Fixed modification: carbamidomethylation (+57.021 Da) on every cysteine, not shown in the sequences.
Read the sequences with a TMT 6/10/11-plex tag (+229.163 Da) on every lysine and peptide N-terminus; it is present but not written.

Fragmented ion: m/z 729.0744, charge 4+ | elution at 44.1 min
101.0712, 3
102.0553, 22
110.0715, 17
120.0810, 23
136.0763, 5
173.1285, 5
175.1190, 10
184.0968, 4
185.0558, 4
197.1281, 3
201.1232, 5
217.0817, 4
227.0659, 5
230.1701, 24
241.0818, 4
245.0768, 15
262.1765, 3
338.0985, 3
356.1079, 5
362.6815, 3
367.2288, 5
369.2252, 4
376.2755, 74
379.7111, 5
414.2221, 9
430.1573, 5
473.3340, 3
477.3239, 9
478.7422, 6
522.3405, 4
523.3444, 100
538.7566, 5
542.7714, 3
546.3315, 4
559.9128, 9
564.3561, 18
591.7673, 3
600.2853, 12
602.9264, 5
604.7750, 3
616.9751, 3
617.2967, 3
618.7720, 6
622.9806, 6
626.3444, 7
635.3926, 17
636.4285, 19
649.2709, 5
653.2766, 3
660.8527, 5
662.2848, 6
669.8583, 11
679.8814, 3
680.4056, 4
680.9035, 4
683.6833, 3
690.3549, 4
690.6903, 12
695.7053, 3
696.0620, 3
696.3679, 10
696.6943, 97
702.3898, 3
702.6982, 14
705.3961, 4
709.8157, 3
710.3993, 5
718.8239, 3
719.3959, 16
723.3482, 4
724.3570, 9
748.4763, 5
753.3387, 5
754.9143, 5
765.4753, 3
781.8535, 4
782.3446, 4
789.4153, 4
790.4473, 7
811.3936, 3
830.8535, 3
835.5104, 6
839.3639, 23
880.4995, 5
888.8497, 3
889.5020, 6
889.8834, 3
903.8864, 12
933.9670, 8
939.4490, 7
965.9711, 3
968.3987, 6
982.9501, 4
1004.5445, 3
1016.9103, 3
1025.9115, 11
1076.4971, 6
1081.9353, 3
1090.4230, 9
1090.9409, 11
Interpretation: HNQDSQHCSLS(+79.97)GDEEDELFK - 70% or HNQDSQHCS(+79.97)LSGDEEDELFK - 25%
The doubt is over which residue is modified.
Protein match: FK506-binding protein 15 (Fkbp15, Q6P9Q6)
Ions assigned (top candidate):
- 101.0712: imm Q
- 102.0553: imm E
- 110.0715: imm H
- 120.0810: imm F
- 173.1285: SL-CO internal
- 201.1232: SL internal
- 217.0817: DE-CO internal
- 227.0659: DE-H2O internal
- 230.1701: whole tag
- 245.0768: DE internal
- 262.1765: y2 2+
- 362.6815: b4 2+
- 367.2288: b1
- 376.2755: y1
- 523.3444: y2
- 538.7566: b7 2+
- 618.7720: b8 2+
- 636.4285: y3
- 653.2766: b9-H2O 2+
- 662.2848: b9 2+
- 709.8157: b10-H2O 2+
- 718.8239: b10 2+
- 724.3570: b4
- 753.3387: b11-H3PO4 2+
- 765.4753: y4
- 781.8535: b12-H3PO4 2+
- 811.3936: b5
- 839.3639: y12 2+
- 880.4995: y5
- 903.8864: b14-H3PO4 2+
- 939.4490: b6
- 968.3987: b15-H3PO4 2+
- 1025.9115: b16-H3PO4 2+
- 1076.4971: b7

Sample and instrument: Species: Mus musculus. The study maps protein phosphorylation in mouse liver at day 5 after partial hepatectomy, the termination phase of liver regeneration. It compares this with control liver. Samples were TMT-labelled and pooled, fractionated by high-pH reverse-phase chromatography, and phosphopeptides were enriched before LC-MS/MS. Liver lysed in 8 M urea, reduced, alkylated and trypsin-digested. Peptides TMT-labelled and pooled, fractionated by high-pH reverse-phase HPLC into 12 fractions, IMAC phosphopeptide enrichment, then LC-MS/MS on a Q Exactive Plus. Sample details: material: liver; extract: phosphopeptides (IMAC enrichment). The peptides come from proteins digested with trypsin. Spectra were recorded on Q Exactive Plus using HCD fragmentation.